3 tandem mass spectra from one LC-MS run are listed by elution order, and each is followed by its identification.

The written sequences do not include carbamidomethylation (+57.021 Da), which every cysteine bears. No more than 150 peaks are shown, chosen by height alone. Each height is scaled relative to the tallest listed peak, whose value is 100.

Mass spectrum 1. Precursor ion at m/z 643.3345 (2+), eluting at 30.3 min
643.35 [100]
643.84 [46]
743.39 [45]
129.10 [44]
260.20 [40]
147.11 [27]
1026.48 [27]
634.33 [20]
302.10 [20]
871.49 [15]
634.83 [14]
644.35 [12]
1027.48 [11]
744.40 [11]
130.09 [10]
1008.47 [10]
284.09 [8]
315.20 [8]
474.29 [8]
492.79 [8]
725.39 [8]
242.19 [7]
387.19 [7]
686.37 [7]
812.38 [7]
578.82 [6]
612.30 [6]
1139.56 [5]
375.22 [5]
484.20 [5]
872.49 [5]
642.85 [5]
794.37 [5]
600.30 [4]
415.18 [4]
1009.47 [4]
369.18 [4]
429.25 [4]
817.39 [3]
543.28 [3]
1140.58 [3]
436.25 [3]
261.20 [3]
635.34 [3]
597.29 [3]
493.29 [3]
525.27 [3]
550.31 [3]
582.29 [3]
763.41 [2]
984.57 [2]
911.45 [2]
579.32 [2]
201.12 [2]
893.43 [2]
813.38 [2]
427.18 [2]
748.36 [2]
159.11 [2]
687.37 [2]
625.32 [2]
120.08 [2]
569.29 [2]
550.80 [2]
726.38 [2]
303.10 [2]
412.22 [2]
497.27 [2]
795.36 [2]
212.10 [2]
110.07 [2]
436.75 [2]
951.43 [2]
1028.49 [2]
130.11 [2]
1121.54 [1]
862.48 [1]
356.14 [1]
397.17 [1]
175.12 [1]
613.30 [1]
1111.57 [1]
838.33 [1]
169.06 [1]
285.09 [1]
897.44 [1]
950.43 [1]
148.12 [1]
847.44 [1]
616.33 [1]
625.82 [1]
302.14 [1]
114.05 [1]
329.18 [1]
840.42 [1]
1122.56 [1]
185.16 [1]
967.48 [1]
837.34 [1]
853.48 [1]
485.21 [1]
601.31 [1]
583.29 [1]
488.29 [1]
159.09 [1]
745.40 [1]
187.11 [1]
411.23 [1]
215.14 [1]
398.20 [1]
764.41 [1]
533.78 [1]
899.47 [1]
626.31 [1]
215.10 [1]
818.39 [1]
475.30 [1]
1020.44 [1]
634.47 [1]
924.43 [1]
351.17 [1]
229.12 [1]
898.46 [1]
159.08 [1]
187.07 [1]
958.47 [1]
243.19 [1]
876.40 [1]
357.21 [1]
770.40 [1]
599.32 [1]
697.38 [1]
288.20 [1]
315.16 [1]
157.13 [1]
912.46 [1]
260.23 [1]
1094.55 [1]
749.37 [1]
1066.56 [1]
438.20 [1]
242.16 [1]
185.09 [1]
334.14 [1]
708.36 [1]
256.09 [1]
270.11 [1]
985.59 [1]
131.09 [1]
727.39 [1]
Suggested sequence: EGDLKGPDVDIK [99%]
Monoisotopic mass: 1284.6561 Da; Error: -1.3 ppm; Cleavages seen: 10 of 11; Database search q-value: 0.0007; Source protein: AHNAK nucleoprotein (Ahnak, E9Q616); Taxon: Mus musculus
Ion assignments: y(1)-18 129.10; y(1)-17 130.09; y(1)-18 13C 130.11; y(1)-17 13C 131.09; y(1) 147.11; y(1) 13C 148.12; a(2) 159.08; b(2)-18 169.06; b(2) 187.07; DV-28 internal 187.11; DL-28 internal 201.12; DV internal 215.10; DL internal 229.12; y(2)-18 242.19; y(2)-18 13C 243.19; y(2) 260.20; y(2) 13C 261.20; GPD internal 270.11; b(3)-18 284.09; b(3)-18 13C 285.09; b(3) 302.10; b(3) 13C 303.10; y(3)-18 357.21; GPDV internal 369.18; y(3) 375.22; a(4) 387.19; b(4)-18 397.17; KGPD internal 398.20; b(4) 415.18; PDVD internal 427.18; y(8)^2+ 436.25; y(8)^2+ 13C 436.75; y(4) 474.29; y(4) 13C 475.30; y(9)^2+ 492.79; y(9)^2+ 13C 493.29; b(5)-18 525.27; b(5) 543.28; y(11)^2+ 578.82; y(11)^2+ 13C 579.32; b(6)-18 582.29; b(6) 600.30; b(6) 13C 601.31; p-18^2+ 634.33; p-18^2+ 13C 634.83; p-18^2+ 13C2 635.34; y(6) 686.37; y(6) 13C 687.37; y(7)-18 725.39; y(7) 743.39; y(7) 13C 744.40; y(7) 13C2 745.40; b(8)-18 794.37; b(8) 812.38; b(8) 13C 813.38; y(8)-18 853.48; y(8) 871.49; y(8) 13C 872.49; b(9)-18 893.43; b(9) 911.45; y(9) 984.57; b(10)-18 1008.47; b(10)-18 13C 1009.47; b(10) 1026.48; b(10) 13C 1027.48; b(10) 13C2 1028.49; a(11) 1111.57; b(11)-18 1121.54; b(11) 1139.56

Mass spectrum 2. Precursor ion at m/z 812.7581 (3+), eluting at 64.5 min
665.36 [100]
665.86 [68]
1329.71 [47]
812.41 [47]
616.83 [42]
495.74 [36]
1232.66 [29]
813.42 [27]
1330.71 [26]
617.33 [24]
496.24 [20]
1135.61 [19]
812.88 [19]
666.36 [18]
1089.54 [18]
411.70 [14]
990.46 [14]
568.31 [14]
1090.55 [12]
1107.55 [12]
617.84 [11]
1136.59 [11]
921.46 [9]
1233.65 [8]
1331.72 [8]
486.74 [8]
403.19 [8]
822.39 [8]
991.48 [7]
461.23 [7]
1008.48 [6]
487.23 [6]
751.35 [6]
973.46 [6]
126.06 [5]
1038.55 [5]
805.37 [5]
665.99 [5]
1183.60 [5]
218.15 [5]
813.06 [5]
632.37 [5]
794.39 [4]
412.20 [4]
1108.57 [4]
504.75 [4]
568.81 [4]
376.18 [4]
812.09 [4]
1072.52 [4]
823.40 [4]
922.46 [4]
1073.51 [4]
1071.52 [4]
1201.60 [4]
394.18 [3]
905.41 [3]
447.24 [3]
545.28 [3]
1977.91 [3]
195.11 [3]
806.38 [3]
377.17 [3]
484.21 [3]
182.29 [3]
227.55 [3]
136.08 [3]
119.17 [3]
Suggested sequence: QQHQTQAVSVPPPGLESFSSLAK [90%]
Monoisotopic mass: 2435.2445 Da; Error: +3.3 ppm; Cleavages seen: 10 of 22; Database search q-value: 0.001; Source protein: Ubiquitin-associated protein 2 (Ubap2, Q91VX2); Taxon: Mus musculus
Ion assignments: PP internal 195.11; y(2) 218.15; b(6)^2+ 376.18; b(3) 394.18; b(7)-17^2+ 403.19; b(7)^2+ 411.70; b(7)^2+ 13C 412.20; b(8)^2+ 461.23; b(9)-18^2+ 495.74; b(9)-18^2+ 13C 496.24; b(9)^2+ 504.75; b(10)-18^2+ 545.28; y(11)^2+ 568.31; y(11)^2+ 13C 568.81; y(12)^2+ 616.83; y(12)^2+ 13C 617.33; y(12)^2+ 13C2 617.84; y(13)^2+ 665.36; y(13)^2+ 13C 665.86; y(13)^2+ 13C2 666.36; b(6) 751.35; a(7) 794.39; b(7)-17 805.37; b(7)-17 13C 806.38; b(7) 822.39; b(8) 921.46; b(8) 13C 922.46; b(9)-18 990.46; b(9) 1008.48; y(10) 1038.55; b(10)-18 1089.54; b(10)-18 13C 1090.55; b(10) 1107.55; y(11) 1135.61; b(22)-18^2+ 1136.59; y(12) 1232.66; y(12) 13C 1233.65; y(13) 1329.71; y(13) 13C 1330.71; y(13) 13C2 1331.72

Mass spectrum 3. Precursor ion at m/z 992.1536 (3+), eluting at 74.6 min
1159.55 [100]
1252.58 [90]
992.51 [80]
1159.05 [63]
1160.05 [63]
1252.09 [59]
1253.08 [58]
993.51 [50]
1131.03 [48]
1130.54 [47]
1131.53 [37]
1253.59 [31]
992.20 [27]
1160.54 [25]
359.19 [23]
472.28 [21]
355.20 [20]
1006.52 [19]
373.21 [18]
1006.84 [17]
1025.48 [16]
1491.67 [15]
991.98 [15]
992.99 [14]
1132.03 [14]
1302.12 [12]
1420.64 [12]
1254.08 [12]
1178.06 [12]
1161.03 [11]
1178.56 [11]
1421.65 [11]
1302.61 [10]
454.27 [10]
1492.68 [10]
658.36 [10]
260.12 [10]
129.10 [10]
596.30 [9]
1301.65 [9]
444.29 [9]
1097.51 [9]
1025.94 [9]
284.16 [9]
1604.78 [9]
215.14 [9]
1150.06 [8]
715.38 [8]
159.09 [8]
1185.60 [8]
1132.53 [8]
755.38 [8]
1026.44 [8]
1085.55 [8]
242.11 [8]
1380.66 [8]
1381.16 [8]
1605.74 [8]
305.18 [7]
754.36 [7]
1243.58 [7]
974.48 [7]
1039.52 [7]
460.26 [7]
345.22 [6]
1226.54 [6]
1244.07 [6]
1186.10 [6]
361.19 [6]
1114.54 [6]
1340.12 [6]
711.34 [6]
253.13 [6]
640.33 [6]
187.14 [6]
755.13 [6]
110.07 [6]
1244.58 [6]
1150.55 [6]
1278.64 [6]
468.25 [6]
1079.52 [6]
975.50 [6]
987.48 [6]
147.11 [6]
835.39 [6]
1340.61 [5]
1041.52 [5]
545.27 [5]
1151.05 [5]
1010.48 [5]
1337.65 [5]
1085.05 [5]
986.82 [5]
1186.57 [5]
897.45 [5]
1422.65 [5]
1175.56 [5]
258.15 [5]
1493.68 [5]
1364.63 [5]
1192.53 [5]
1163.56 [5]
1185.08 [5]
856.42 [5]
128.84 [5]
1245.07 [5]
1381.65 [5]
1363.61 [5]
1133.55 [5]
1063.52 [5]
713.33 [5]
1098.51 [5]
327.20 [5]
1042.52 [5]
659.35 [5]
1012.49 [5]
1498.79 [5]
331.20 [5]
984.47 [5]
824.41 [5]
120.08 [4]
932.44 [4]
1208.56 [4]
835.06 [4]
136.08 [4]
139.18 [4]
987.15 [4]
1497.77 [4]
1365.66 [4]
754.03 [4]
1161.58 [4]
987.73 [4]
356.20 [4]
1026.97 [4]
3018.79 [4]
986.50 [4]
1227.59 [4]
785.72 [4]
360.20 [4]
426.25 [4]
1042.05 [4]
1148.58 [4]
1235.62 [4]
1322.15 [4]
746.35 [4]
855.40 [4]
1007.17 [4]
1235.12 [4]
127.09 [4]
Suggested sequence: ITSAVWGPLGECVIAGHESGELN[+0.9840]QYSAK [99%]
Monoisotopic mass: 2973.4178 Da; Error: +7.1 ppm; Cleavages seen: 18 of 27; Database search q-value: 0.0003; Source protein: Eukaryotic translation initiation factor 3 subunit I (Eif3i, Q9QZD9); Taxon: Mus musculus
Ion assignments: H immonium 110.07; y(1)-18 129.10; Y immonium 136.08; y(1) 147.11; W immonium 159.09; a(2) 187.14; b(2) 215.14; TSA-18 internal 242.11; SAV internal 258.15; TSA internal 260.12; b(3)-18 284.16; y(3) 305.18; a(4) 345.22; b(4)-18 355.20; b(4)-18 13C 356.20; TSAV internal 359.19; TSAV internal 13C 360.20; b(4) 373.21; a(5) 444.29; b(5)-18 454.27; y(4) 468.25; b(5) 472.28; y(5) 596.30; b(6) 658.36; y(6) 711.34; b(7) 715.38; y(14)^2+ 746.35; y(7) 824.41; y(17)^2+ 932.44; y(9) 1010.48; y(10) 1097.51; y(10) 13C 1098.51; y(21)^2+ 1130.54; y(21)^2+ 13C 1131.03; y(21)^2+ 13C2 1131.53; y(21)^2+ 13C3 1132.03; y(22)^2+ 1159.05; y(22)^2+ 13C 1159.55; y(22)^2+ 13C2 1160.05; y(23)-17^2+ 1243.58; y(23)^2+ 1252.09; y(23)^2+ 13C 1252.58; y(23)^2+ 13C2 1253.08; y(23)^2+ 13C3 1253.59; y(12) 1363.61; y(26)^2+ 1380.66; y(26)^2+ 13C 1381.16; y(13) 1420.64; y(13) 13C 1421.65; y(13) 13C2 1422.65; y(14) 1491.67; y(14) 13C 1492.68; y(14) 13C2 1493.68; y(15) 1604.78

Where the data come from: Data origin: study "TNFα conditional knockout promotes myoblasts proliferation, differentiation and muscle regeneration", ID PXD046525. The biological source of the sample is Mus musculus. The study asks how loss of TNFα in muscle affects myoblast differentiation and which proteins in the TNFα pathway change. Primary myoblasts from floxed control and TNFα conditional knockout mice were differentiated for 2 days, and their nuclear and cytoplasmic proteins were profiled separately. Sample conditions: material: primary myoblasts; genotype: floxed control (Tnf flox); time: 2 days differentiation; extract: nuclear protein fraction. The sample was digested using trypsin. Instrument = Orbitrap Exploris 480; fragmentation = HCD.